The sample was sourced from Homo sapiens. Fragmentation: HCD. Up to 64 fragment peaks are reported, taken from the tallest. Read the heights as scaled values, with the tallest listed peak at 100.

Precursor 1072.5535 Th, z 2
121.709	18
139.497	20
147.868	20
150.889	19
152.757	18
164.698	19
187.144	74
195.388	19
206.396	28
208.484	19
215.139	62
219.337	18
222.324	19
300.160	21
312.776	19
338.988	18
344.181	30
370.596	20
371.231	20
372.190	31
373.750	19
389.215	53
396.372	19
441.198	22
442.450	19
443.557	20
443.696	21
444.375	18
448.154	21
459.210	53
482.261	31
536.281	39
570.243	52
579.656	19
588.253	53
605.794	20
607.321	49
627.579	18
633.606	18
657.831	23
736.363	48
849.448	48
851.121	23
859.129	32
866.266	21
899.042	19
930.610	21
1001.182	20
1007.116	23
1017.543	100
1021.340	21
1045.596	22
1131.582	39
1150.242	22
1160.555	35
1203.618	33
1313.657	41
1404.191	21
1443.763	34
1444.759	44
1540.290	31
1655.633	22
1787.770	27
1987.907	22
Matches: {"TLEDQ(deam)IIQANPALEAFGNAK": 0.98}
Formula: C94H150N24O33
Monoisotopic mass: 2143.0797 Da
Mass error: +5.9 ppm
Share of listed intensity explained: 48%
Bonds covered: 12 of 19
Stretches of unproven order: T1-L2, I7-A9, P11-A12, G17-K20
Fragment ions: a2 (187.144), b2 (215.139), b3 (344.181), y4-NH3 (372.190), y4 (389.215), b4-H2O (441.198), b4 (459.210), internal PALEA (482.261), y5 (536.281), b5-H2O (570.243), b5 (588.253), y6 (607.321), y7 (736.363), y8 (849.448), y10 (1017.543), y11 (1131.582), y13-NH3 (1313.657), y14 (1443.763), y14 13C (1444.759)